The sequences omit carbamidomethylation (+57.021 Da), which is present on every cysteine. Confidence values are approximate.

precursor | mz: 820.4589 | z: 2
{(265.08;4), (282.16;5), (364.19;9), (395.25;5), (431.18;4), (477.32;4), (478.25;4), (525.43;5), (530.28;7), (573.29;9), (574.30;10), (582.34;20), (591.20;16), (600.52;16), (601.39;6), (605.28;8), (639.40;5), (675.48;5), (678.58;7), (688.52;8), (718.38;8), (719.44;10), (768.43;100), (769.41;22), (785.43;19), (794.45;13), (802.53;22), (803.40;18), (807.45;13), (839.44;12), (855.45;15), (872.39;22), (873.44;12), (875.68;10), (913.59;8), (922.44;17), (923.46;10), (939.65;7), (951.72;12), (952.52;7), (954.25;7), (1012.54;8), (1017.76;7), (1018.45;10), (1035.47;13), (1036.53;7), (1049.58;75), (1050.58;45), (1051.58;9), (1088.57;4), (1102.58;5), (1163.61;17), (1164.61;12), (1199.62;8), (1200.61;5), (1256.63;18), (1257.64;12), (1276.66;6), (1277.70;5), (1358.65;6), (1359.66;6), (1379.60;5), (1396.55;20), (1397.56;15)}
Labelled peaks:
282.16	y2
364.19	b3
395.25	y3
477.32	b4
573.29	b5-H2O
574.30	b5-NH3
582.34	y10++
591.20	b5
768.43	y6
769.41	y6 isotope
839.44	y7
855.45	b8-NH3
872.39	b8
873.44	b8 isotope
1049.58	y9
1050.58	y9 isotope
1163.61	y10
1164.61	y10 isotope
1276.66	y11
1277.70	y11 isotope
ID: TYVLNPLAPEFIPR(+10)
Confidence in the match: confident, 99%
Alternative assignments: nothing close
PTMs: a heavy SILAC label on R14 | Protein match: Probable helicase with zinc finger domain (HELZ, P42694) | Protein positions: 1097-1110 | Observed mass: 1638.903 Da | Stretches of unproven order: T1-V3, P6-L7, P9-F11, P13-R14

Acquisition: In terms of species, the sample is from Homo sapiens. The sample: strain: 293T; material: cell lysate; extract: streptavidin affinity purification. Enzyme used for proteolysis: trypsin. Data acquired on LTQ Orbitrap Velos. The fragment scans are low resolution (about ±0.5 m/z).